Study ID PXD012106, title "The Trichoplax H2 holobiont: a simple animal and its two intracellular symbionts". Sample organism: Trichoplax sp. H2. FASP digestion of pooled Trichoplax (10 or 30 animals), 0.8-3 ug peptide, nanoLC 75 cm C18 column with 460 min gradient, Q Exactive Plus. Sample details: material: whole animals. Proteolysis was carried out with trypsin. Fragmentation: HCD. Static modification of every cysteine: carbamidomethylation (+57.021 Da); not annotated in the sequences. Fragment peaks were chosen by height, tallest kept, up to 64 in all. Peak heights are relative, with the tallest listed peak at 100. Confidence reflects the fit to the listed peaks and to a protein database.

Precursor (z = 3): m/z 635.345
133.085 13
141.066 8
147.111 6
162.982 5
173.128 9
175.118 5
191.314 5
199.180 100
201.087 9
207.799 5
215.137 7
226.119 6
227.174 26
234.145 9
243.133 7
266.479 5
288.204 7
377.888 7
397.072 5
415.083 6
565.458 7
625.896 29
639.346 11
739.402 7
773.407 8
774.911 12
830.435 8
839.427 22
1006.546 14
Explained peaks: y1+ 147.111, y2+ 234.145, y9+ 1006.546, y12++ 639.346, y14++ 739.402, y15++ 774.911, y16++ 839.427, b2+ 227.174, y16-H2O++ 830.435, a2+ 199.180, int EA 201.087, int TI 215.137, int IE 243.133
Possible identities:
1. IIEAAEGTISIDKTDISK [90%]
PTMs: none
Formula: C82H142N20O31
Calculated mass: 1903.0150 Da
Bond coverage: 7 of 17
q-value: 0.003
Residues the ladder does not order: A5-E6, G7-I9, S10-I16